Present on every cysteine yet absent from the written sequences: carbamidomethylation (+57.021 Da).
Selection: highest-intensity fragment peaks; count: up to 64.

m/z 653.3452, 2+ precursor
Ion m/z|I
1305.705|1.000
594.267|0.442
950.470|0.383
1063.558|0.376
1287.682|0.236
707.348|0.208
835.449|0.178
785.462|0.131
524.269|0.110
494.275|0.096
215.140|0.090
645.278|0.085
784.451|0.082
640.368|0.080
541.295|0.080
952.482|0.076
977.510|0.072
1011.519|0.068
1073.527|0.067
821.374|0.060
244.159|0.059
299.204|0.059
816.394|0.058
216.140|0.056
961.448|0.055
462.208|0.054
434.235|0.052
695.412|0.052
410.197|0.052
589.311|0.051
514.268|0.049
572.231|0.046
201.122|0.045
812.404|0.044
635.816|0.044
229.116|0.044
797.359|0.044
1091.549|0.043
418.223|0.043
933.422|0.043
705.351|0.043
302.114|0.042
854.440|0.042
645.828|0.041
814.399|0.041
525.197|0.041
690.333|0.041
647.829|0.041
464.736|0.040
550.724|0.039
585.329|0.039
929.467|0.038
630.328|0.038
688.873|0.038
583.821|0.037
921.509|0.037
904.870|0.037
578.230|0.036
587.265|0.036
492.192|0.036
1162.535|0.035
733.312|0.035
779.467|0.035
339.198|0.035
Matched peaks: 215.140 -> a_2 | 418.223 -> y_6++ | 434.235 -> y_3 | 594.267 -> y_4 | 690.333 -> y_5-NH3 | 707.348 -> y_5 | 835.449 -> y_6 | 854.440 -> b_7-H2O | 950.470 -> y_7 | 1063.558 -> y_8
Likeliest peptide: ELLDKICWTK
Confidence: secure
Mods: only the fixed ones
Formula: C59H96N14O17S
Calculated monoisotopic mass: 1304.6799 Da
Intensity explained: 32%
Backbone bonds with an ion: 6 of 9
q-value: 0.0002
Source protein: Amine oxidase [flavin-containing] B (Maob, Q8BW75)
Location: 150-159
Observed mass: 1304.676 Da
Order taken from the database: E1-L2, W8-K10

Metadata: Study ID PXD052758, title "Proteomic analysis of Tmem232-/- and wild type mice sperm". Sample origin: Mus musculus. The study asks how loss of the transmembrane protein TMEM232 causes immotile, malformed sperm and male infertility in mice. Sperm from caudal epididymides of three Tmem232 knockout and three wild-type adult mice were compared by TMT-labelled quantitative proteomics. Enzyme: trypsin. Mass spectrometer: timsTOF Pro. Charge deconvolution was applied to those fragments whose charge was readable.